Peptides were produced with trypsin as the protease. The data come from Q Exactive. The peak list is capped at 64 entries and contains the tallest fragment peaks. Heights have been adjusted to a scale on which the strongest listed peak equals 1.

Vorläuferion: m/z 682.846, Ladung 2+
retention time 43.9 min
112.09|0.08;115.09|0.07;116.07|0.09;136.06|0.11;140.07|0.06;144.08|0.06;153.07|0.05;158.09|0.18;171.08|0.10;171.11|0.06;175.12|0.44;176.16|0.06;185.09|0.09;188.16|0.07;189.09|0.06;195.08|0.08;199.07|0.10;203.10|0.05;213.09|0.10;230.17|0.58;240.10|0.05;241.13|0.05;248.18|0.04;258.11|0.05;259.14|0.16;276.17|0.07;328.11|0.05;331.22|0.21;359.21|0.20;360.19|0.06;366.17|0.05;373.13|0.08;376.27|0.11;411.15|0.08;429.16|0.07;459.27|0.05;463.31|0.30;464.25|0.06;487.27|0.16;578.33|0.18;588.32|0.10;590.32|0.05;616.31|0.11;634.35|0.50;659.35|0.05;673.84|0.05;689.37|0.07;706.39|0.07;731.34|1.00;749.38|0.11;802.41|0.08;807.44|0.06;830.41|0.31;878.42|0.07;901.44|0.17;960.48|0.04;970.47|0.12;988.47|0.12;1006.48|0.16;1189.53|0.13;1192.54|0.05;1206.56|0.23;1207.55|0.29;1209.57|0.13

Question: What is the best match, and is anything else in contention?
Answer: (tmt)-EQEDVASTTR (very strong, 99%)

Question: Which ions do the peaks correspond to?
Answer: y1 (175.12); y2 (276.17); y4 (464.25); y6 (634.35); y7 (749.38); y8 (878.42); y9 (1006.48); b1 (359.21); b2 (487.27); b3 (616.31); b4 (731.34); b5 (830.41); b6 (901.44); b7 (988.47); y1-NH3 (158.09); y2-NH3 (259.14); y3-NH3 (360.19); b7-H2O (970.47); a1 (331.22); a2 (459.27); a3 (588.32); a5 (802.41); a7 (960.48); precursor-H2O^2 (673.84); int. ST-H2O (171.08); int. VA (171.11); int. TT-H2O (185.09); int. ST (189.09); int. TT (203.10); int. QE-H2O (240.10); int. QE (258.11); int. QED (373.13); Imm-R-NH3 (112.09); cleaved tag (230.17)

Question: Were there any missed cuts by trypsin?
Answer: It has none.

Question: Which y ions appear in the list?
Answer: y1, y2, y4, y6, y7, y8 and y9.